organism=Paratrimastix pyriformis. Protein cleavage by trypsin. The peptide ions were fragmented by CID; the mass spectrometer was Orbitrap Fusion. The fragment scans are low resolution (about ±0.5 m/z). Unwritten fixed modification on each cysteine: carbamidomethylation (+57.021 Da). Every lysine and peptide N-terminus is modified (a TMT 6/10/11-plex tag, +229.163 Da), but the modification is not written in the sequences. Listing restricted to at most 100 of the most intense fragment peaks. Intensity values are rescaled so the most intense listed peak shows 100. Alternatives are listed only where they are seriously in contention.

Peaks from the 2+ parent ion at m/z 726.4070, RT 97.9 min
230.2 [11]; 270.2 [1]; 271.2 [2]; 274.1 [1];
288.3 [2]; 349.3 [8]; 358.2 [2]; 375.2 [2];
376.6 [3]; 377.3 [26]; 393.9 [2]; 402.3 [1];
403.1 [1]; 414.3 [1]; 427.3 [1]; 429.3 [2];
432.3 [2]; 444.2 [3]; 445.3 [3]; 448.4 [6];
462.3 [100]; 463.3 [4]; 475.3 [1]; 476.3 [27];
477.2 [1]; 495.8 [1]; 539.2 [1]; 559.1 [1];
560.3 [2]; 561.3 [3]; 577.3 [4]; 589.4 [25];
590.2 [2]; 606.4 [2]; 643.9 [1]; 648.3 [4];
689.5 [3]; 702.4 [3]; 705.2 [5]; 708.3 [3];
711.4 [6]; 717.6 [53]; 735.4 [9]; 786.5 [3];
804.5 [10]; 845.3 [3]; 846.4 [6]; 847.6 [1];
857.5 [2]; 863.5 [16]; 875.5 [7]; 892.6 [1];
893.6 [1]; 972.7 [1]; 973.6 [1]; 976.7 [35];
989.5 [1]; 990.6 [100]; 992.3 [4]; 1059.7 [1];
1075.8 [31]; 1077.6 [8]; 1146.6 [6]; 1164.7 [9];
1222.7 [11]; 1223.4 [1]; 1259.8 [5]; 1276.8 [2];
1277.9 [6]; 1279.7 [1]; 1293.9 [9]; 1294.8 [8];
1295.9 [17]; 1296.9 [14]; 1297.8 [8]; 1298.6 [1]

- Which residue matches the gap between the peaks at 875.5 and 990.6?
  The distance between the peaks is 115.1, which fits the residue mass of aspartate (D), 115.0.

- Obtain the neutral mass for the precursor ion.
  M = (m/z − 1.00728) × 2 = 1450.799 Da.

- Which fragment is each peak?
  375.2 [y3 +SLR], 462.3 [y4 +S], 577.3 [y5 +D], 648.3 [y6 +A], 735.4 [y7 +S], 863.5 [y8 +Q], 976.7 [y9 +L], 1075.8 [y10 +V], 377.3 [b1 +F], 476.3 [b2 +V], 589.4 [b3 +L], 804.5 [b5 +QS], 875.5 [b6 +A], 990.6 [b7 +D], 1077.6 [b8 +S], 1164.7 [b9 +S], 1277.9 [b10 +L], 271.2 [y2-NH3], 444.2 [y4-H2O], 846.4 [y8-NH3], 786.5 [b5-H2O], 857.5 [b6-H2O], 1146.6 [b9-H2O], 1259.8 [b10-H2O], 349.3 [a1], 448.4 [a2], 561.3 [a3], 689.5 [a4], 463.3 [y4 iso1], 477.2 [b2 iso1]

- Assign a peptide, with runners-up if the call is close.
  - FVLQSADSSLR, probability 0.99